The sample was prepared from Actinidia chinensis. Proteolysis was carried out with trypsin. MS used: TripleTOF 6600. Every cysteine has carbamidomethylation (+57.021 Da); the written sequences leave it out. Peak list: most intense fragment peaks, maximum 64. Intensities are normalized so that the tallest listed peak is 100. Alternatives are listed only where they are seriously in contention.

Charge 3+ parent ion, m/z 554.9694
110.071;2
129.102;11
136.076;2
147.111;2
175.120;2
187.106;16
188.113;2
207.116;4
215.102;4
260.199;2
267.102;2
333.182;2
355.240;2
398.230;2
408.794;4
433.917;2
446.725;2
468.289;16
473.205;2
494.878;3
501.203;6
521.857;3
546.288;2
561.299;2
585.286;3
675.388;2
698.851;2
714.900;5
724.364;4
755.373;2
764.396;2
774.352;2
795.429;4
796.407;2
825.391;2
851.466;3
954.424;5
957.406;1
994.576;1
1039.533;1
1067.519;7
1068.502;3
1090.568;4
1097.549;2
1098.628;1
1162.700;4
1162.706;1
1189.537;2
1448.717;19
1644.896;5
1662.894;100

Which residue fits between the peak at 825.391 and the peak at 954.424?
The separation is 129.033, consistent with glutamate (E) at residue mass 129.043.

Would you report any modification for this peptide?
No, none.

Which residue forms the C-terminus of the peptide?
Arginine, R.

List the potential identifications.
SFEHPLNELKPVPR, probability 0.99

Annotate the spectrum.
175.120 -> y1, 468.289 -> y4, 355.240 -> y6++, 1162.700 -> y10, 714.900 -> y12++, 501.203 -> b4, 825.391 -> b7, 954.424 -> b8, 1067.519 -> b9, 207.116 -> a2, 1662.894 -> precursor, 110.071 -> Imm-H

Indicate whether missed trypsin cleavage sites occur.
Missed sites: 0.